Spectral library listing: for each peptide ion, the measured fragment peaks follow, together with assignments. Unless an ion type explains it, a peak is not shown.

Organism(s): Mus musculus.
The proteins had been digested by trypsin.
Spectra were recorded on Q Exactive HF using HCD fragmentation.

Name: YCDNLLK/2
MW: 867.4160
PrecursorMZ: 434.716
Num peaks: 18
129.102 12 y1-18
130.086 9 y1-17
136.076 100 imm Y
147.113 13 y1
230.077 7 int DN
239.085 15 a2
244.165 5 y4^2+
260.197 11 y2
267.080 3 b2
333.086 11 int CDN
343.161 7 int DNL
373.278 2 y3
446.171 12 int CDNL
479.122 2 b4-17
487.325 6 y4
602.351 11 y5
688.337 2 y6-17
705.360 28 y6
Reliability: high, 99%